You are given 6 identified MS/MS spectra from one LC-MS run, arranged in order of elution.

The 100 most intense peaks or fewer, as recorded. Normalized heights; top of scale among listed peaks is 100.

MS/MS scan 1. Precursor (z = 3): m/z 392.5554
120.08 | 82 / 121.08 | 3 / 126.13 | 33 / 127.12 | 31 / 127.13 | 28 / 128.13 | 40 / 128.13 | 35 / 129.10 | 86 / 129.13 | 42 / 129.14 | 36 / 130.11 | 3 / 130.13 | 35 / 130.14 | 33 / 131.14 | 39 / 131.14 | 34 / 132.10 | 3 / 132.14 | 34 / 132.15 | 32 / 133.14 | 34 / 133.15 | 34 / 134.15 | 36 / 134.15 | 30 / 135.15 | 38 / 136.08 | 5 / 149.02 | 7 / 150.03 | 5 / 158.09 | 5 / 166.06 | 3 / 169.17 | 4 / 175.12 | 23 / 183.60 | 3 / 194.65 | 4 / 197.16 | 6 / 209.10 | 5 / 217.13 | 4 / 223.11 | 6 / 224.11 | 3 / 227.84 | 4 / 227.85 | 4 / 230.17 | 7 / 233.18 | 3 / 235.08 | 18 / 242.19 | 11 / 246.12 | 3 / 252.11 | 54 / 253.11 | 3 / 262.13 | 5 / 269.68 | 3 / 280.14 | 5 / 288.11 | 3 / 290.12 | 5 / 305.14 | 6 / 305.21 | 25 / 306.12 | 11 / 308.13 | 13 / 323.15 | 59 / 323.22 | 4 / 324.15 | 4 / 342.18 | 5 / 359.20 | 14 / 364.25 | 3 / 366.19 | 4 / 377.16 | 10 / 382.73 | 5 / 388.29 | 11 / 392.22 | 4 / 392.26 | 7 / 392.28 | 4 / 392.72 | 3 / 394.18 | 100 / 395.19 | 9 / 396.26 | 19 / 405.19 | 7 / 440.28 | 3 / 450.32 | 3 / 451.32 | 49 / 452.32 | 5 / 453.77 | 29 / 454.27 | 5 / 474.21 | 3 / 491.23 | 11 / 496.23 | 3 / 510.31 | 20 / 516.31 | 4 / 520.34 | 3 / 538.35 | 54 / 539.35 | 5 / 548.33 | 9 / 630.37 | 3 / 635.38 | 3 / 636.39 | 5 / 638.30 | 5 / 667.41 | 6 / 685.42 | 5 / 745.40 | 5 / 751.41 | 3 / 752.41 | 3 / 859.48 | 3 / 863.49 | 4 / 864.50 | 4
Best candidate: NHAAPFSK[+304.2071]
Assignment confidence: 0.99
Competing matches: none
Annotated peaks: 120.08 (imm. F), 121.08 (imm. F 13C), 126.13 (reporter), 127.12 (reporter), 127.13 (reporter), 128.13 (reporter), 128.13 (reporter), 129.13 (reporter), 129.14 (reporter), 130.13 (reporter), 130.14 (reporter), 131.14 (reporter), 131.14 (reporter), 132.14 (reporter), 132.15 (reporter), 133.14 (reporter), 133.15 (reporter), 134.15 (reporter), 134.15 (reporter), 135.15 (reporter), 209.10 (internal HA), 224.11 (a2), 235.08 (b2-NH3), 246.12 (b5^2), 252.11 (b2), 253.11 (b2 13C), 269.68 (y2^2), 280.14 (internal HAA), 305.14 (b3-H2O), 305.21 (tag ion), 306.12 (b3-NH3), 323.15 (b3), 324.15 (b3 13C), 366.19 (a4), 377.16 (b4-NH3), 382.73 (y4-H2O^2), 394.18 (b4), 395.19 (b4 13C), 451.32 (y1), 452.32 (y1 13C), 453.77 (y6-H2O^2), 454.27 (y6-H2O^2 13C), 474.21 (b5-NH3), 491.23 (b5), 520.34 (y2-H2O), 538.35 (y2), 539.35 (y2 13C), 638.30 (b6), 667.41 (y3-H2O), 685.42 (y3)

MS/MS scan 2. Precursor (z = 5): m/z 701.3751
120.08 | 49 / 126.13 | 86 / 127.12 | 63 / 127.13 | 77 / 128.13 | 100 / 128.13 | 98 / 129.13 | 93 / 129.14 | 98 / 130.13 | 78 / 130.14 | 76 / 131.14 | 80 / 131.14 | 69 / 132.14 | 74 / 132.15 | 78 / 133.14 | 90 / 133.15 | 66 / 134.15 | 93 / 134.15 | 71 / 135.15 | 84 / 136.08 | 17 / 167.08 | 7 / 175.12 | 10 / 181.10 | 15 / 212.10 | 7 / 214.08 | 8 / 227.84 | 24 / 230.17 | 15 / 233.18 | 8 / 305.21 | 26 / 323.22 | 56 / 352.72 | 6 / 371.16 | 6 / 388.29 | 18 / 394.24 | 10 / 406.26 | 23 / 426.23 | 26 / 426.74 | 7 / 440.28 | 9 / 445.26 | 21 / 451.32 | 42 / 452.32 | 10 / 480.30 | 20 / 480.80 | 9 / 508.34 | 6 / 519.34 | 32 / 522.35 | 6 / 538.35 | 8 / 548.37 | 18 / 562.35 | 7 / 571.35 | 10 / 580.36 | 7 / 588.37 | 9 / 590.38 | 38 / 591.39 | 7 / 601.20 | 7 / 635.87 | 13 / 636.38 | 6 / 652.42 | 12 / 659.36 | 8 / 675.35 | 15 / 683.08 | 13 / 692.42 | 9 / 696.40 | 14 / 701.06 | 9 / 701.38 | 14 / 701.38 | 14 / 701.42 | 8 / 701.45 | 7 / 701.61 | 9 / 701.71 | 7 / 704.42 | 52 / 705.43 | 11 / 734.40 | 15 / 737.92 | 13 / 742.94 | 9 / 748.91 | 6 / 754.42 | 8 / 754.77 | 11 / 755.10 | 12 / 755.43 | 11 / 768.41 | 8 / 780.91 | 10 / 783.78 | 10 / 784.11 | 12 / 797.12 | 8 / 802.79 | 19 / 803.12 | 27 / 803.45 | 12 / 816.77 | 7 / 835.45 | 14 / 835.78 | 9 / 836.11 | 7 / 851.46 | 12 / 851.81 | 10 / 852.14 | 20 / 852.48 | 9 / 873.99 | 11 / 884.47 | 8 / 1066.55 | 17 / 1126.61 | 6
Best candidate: [+304.2071]-TIANM[+15.9949]FGSSEK[+304.2071]ETIELS[+79.9663]PTGRPK[+304.2071] via the M+1 peak
Assignment confidence: 0.95
Competing matches: none
Annotated peaks: 120.08 (imm. F), 126.13 (reporter), 127.12 (reporter), 127.13 (reporter), 128.13 (reporter), 128.13 (reporter), 129.13 (reporter), 129.14 (reporter), 130.13 (reporter), 130.14 (reporter), 131.14 (reporter), 131.14 (reporter), 132.14 (reporter), 132.15 (reporter), 133.14 (reporter), 133.15 (reporter), 134.15 (reporter), 134.15 (reporter), 135.15 (reporter), 305.21 (tag ion), 406.26 (b1), 451.32 (y1), 452.32 (y1 13C), 480.30 (y6^2), 480.80 (y6^2 13C), 519.34 (b2), 548.37 (y2), 571.35 (y8-H3PO4^2), 590.38 (b3), 591.39 (b3 13C), 635.87 (y9-H3PO4^2), 636.38 (y9-H3PO4^2 13C), 692.42 (y10-H3PO4^2), 704.42 (b4), 705.43 (b4 13C), 742.94 (y11-H3PO4^2), 835.45 (y17^3), 835.78 (y17^3 13C), 836.11 (y17^3 13C2), 851.46 (b5), 884.47 (y18^3)

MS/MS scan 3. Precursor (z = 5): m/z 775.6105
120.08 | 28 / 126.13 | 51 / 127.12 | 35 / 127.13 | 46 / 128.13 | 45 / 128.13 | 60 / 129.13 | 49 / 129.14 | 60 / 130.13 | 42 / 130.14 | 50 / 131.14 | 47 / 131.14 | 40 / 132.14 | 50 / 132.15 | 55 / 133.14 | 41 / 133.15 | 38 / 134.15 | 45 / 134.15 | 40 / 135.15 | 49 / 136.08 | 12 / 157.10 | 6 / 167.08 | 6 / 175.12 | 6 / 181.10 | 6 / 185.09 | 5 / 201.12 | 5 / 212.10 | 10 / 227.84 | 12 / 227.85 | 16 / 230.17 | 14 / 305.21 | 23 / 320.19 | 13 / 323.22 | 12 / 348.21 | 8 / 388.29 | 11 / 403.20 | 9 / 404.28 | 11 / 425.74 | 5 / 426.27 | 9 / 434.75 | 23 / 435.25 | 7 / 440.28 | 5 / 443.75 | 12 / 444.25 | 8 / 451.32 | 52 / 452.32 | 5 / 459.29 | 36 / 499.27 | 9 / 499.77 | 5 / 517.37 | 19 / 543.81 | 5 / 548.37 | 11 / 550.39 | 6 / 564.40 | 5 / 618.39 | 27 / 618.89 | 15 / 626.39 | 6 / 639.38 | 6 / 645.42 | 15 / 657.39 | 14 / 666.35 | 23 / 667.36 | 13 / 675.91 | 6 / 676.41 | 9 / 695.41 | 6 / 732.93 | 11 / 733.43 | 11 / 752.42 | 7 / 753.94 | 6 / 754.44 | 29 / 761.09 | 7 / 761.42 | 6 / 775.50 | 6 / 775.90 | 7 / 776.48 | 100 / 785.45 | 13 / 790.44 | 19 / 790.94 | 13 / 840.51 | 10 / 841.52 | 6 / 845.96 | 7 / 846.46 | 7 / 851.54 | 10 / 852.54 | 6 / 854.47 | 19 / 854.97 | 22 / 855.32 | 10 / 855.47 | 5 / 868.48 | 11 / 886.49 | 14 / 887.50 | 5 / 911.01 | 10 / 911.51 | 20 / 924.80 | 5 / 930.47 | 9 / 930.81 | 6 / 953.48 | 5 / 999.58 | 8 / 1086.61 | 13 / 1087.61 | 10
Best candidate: [+304.2071]-PGPTQTLSPNGENNNDIIQDNN[+0.9840]GTIIPFRK[+304.2071]
Assignment confidence: 0.95
Competing matches: none
Annotated peaks: 120.08 (imm. F), 126.13 (reporter), 127.12 (reporter), 127.13 (reporter), 128.13 (reporter), 128.13 (reporter), 129.13 (reporter), 129.14 (reporter), 130.13 (reporter), 130.14 (reporter), 131.14 (reporter), 131.14 (reporter), 132.14 (reporter), 132.15 (reporter), 133.14 (reporter), 133.15 (reporter), 134.15 (reporter), 134.15 (reporter), 135.15 (reporter), 305.21 (tag ion), 426.27 (y4^2), 451.32 (y1), 452.32 (y1 13C), 459.29 (b2), 618.39 (y8^2), 618.89 (y8^2 13C), 639.38 (b4-H2O), 657.39 (b4), 675.91 (y9^2), 676.41 (y9^2 13C), 732.93 (y10^2), 733.43 (y10^2 13C), 785.45 (b5), 790.44 (y11^2), 790.94 (y11^2 13C), 845.96 (y12-NH3^2), 846.46 (y12-NH3^2 13C), 851.54 (y4), 852.54 (y4 13C), 854.47 (y12^2), 854.97 (y12^2 13C), 855.47 (y12^2 13C2), 868.48 (b6-H2O), 886.49 (b6), 887.50 (b6 13C), 911.01 (y13^2), 911.51 (y13^2 13C), 999.58 (b7), 1086.61 (b8), 1087.61 (b8 13C)

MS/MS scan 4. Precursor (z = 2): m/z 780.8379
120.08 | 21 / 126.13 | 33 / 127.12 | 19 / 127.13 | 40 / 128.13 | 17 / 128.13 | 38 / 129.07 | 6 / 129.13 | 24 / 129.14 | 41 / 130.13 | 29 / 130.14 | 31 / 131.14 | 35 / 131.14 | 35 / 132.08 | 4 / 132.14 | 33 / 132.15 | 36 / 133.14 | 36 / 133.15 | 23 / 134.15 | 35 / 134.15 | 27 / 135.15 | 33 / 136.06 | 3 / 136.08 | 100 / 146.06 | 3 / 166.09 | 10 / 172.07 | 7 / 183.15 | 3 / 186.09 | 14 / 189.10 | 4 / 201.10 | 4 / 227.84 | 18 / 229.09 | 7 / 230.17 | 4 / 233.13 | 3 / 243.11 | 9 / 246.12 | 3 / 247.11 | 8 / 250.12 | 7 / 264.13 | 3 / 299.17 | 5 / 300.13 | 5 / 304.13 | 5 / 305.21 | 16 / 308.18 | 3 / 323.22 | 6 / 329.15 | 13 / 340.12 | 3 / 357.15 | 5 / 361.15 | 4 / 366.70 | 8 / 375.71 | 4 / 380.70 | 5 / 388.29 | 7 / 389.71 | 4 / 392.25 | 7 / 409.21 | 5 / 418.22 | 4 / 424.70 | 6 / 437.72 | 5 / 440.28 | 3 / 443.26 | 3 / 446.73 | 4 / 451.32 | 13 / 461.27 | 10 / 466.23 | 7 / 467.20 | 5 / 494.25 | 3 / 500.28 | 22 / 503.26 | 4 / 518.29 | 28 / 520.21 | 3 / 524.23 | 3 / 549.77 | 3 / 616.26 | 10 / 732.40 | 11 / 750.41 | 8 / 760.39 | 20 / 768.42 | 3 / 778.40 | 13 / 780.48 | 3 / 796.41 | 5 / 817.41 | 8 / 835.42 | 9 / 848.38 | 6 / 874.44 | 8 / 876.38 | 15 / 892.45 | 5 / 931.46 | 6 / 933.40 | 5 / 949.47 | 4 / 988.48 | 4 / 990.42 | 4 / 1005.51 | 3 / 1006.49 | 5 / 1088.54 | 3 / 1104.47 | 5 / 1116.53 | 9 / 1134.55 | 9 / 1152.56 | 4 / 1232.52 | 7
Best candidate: [+304.2071]-SS[+79.9663]GPYGGGGQYF
Assignment confidence: 0.95
Competing matches: none
Annotated peaks: 120.08 (imm. F), 126.13 (reporter), 127.12 (reporter), 127.13 (reporter), 128.13 (reporter), 128.13 (reporter), 129.13 (reporter), 129.14 (reporter), 130.13 (reporter), 130.14 (reporter), 131.14 (reporter), 131.14 (reporter), 132.14 (reporter), 132.15 (reporter), 133.14 (reporter), 133.15 (reporter), 134.15 (reporter), 134.15 (reporter), 135.15 (reporter), 136.08 (imm. Y), 166.09 (y1), 172.07 (internal GGG), 229.09 (internal GGGG), 243.11 (internal GGQ), 300.13 (internal GGGQ), 305.21 (tag ion), 329.15 (y2), 392.25 (b1), 461.27 (b2-H3PO4), 518.29 (b3-H3PO4), 616.26 (b3), 778.40 (b5-H3PO4), 835.42 (b6-H3PO4), 848.38 (a5), 876.38 (b5), 892.45 (b7-H3PO4), 933.40 (b6), 949.47 (b8-H3PO4), 990.42 (b7), 1006.49 (b9-H3PO4), 1104.47 (b9), 1134.55 (b10-H3PO4), 1232.52 (b10)

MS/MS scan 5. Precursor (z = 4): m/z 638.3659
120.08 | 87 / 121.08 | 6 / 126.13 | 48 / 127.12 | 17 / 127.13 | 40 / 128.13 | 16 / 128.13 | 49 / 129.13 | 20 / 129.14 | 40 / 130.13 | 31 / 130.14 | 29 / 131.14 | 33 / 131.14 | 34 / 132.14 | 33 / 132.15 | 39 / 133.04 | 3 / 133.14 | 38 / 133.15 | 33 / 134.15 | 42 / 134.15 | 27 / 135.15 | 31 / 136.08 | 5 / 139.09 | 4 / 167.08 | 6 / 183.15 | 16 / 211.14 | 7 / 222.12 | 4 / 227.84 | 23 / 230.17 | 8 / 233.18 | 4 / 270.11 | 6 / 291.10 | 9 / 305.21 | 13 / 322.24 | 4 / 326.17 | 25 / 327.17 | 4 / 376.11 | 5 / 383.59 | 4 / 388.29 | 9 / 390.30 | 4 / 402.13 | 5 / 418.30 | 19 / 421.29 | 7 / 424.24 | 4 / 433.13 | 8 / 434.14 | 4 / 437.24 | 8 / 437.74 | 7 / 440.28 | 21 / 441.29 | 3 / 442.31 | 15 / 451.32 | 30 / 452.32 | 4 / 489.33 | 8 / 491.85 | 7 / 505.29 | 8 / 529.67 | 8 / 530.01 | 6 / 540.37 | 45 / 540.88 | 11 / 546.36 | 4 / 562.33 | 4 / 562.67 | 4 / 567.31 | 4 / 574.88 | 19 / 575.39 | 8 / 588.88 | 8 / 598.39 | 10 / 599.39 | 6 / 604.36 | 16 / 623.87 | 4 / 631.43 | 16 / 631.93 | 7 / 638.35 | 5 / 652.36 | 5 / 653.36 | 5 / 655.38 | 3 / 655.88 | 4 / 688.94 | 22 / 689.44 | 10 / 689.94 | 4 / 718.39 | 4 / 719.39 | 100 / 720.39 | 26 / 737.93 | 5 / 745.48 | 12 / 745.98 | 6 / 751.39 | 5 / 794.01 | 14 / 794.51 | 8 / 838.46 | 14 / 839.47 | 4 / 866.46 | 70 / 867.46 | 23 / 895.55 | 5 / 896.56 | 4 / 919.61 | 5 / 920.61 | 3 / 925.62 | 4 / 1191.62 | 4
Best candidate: [+304.2071]-LAN[+0.9840]DFPLDLS[+79.9663]PVK[+304.2071]K[+304.2071]
Assignment confidence: 0.90
Competing matches: none
Annotated peaks: 120.08 (imm. F), 121.08 (imm. F 13C), 126.13 (reporter), 127.12 (reporter), 127.13 (reporter), 128.13 (reporter), 128.13 (reporter), 129.13 (reporter), 129.14 (reporter), 130.13 (reporter), 130.14 (reporter), 131.14 (reporter), 131.14 (reporter), 132.14 (reporter), 132.15 (reporter), 133.14 (reporter), 133.15 (reporter), 134.15 (reporter), 134.15 (reporter), 135.15 (reporter), 183.15 (internal PL-CO), 211.14 (internal PL), 305.21 (tag ion), 326.17 (internal PLD), 327.17 (internal PLD 13C), 390.30 (a1), 418.30 (b1), 442.31 (y2^2), 451.32 (y1), 452.32 (y1 13C), 489.33 (b2), 491.85 (y3^2), 540.37 (y4^2), 540.88 (y4^2 13C), 562.33 (y9^3), 562.67 (y9^3 13C), 574.88 (y5-H3PO4^2), 575.39 (y5-H3PO4^2 13C), 604.36 (b3), 623.87 (y5^2), 631.43 (y6-H3PO4^2), 631.93 (y6-H3PO4^2 13C), 688.94 (y7-H3PO4^2), 689.44 (y7-H3PO4^2 13C), 689.94 (y7-H3PO4^2 13C2), 719.39 (b4), 720.39 (b4 13C), 737.93 (y7^2), 745.48 (y8-H3PO4^2), 745.98 (y8-H3PO4^2 13C), 794.01 (y9-H3PO4^2), 794.51 (y9-H3PO4^2 13C), 838.46 (a5), 839.47 (a5 13C), 866.46 (b5), 867.46 (b5 13C), 1191.62 (b8)

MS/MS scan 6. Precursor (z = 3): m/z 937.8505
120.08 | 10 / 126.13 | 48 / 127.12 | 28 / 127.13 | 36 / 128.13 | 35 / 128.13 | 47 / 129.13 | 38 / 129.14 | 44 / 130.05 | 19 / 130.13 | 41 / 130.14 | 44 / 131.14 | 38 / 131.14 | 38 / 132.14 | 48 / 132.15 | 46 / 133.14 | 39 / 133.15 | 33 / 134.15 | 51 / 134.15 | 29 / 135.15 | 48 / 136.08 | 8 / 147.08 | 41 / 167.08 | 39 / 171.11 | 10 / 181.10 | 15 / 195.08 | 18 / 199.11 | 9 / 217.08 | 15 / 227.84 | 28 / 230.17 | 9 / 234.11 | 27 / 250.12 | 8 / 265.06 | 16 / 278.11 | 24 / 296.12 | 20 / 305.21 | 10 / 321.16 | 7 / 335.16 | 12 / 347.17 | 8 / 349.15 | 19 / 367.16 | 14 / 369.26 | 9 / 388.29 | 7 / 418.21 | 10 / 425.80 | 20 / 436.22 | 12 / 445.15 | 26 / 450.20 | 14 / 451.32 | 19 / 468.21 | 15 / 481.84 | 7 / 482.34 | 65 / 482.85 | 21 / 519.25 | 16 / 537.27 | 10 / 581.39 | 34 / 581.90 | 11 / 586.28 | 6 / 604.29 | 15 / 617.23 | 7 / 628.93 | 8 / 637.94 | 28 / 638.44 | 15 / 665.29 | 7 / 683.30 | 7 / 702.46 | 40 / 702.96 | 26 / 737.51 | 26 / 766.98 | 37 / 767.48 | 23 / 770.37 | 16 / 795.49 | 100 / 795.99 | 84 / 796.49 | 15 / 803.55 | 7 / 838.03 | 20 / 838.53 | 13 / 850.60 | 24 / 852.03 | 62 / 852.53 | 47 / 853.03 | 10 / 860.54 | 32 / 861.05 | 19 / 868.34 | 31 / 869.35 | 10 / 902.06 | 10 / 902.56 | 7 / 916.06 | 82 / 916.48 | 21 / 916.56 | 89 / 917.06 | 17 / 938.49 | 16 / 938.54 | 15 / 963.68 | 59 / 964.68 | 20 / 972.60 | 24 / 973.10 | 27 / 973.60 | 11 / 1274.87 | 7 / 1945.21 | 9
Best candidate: [+304.2071]-K[+304.2071]IIPTLEEGLQLPS[+79.9663]PTATSQ
Assignment confidence: 0.98
Competing matches: none
Annotated peaks: 126.13 (reporter), 127.12 (reporter), 127.13 (reporter), 128.13 (reporter), 128.13 (reporter), 129.13 (reporter), 129.14 (reporter), 130.13 (reporter), 130.14 (reporter), 131.14 (reporter), 131.14 (reporter), 132.14 (reporter), 132.15 (reporter), 133.14 (reporter), 133.15 (reporter), 134.15 (reporter), 134.15 (reporter), 135.15 (reporter), 147.08 (y1), 171.11 (internal GL), 181.10 (internal PT-H2O), 199.11 (internal PT), 217.08 (y2-NH3), 234.11 (y2), 265.06 (internal PS[+79.9663]), 305.21 (tag ion), 335.16 (y3), 369.26 (b1^2), 425.80 (b2^2), 482.34 (b3^2), 482.85 (b3^2 13C), 581.39 (b5^2), 581.90 (b5^2 13C), 586.28 (y6-H2O), 604.29 (y6), 628.93 (b6-H2O^2), 637.94 (b6^2), 638.44 (b6^2 13C), 702.46 (b7^2), 702.96 (b7^2 13C), 737.51 (b1), 766.98 (b8^2), 767.48 (b8^2 13C), 770.37 (y8-H3PO4), 795.49 (b9^2), 795.99 (b9^2 13C), 796.49 (b9^2 13C2), 850.60 (b2), 852.03 (b10^2), 852.53 (b10^2 13C), 853.03 (b10^2 13C2), 868.34 (y8), 869.35 (y8 13C), 916.06 (b11^2), 916.56 (b11^2 13C), 917.06 (b11^2 13C2), 963.68 (b3), 964.68 (b3 13C), 972.60 (b12^2), 973.10 (b12^2 13C), 973.60 (b12^2 13C2), 1274.87 (b6)

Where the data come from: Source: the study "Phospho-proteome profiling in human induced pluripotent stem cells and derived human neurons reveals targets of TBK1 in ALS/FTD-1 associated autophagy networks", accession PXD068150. In terms of species, the sample is from Homo sapiens. Experimental condition: method: TMTpro 18-plex, Orbitrap HCD MS2. enzyme=trypsin. Fragmented using HCD.